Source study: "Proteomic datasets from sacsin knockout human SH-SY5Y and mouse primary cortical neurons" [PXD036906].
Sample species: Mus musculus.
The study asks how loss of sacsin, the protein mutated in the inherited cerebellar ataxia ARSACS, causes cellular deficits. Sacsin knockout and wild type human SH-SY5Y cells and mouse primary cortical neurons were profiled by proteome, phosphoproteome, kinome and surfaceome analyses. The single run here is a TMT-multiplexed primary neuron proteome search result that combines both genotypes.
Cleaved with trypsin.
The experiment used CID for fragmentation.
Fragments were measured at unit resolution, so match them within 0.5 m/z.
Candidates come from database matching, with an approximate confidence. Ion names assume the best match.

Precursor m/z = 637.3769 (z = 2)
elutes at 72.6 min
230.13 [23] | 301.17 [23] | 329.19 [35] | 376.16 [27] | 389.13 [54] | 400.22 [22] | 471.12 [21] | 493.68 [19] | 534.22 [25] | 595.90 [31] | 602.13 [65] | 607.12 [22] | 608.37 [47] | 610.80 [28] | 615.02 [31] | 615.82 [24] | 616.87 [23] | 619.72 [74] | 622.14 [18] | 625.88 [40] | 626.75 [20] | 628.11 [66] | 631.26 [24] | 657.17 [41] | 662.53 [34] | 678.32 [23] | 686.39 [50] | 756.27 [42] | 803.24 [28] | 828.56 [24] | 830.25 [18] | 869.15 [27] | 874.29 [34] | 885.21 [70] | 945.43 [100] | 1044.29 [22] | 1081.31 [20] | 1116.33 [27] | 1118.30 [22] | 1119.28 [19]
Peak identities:
- 389.13: y3 +TLR
- 803.24: y6 +WVE
- 874.29: y7 +A
- 945.43: y8 +A
- 329.19: b1 +[TMT6plex]-V
- 400.22: b2 +A
- 471.12: b3 +A
- 657.17: b4 +W
- 756.27: b5 +V
- 885.21: b6 +E
- 1081.31: b8-H2O
- 301.17: a1
- 628.11: p-H2O++
Candidate: [TMT6plex]-VAAWVETLR
Assignment confidence: 99%
Other contenders: none
Modifications: a TMT 6/10/11-plex tag on the N-terminus
Elemental formula: C56[13C]4H97N14[15N]O15
Calculated mass: 1272.7393 Da
Cleavages seen: 6 of 8
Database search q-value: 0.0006
Neutral mass: 1272.739 Da
Stretches of unproven order: T7-R9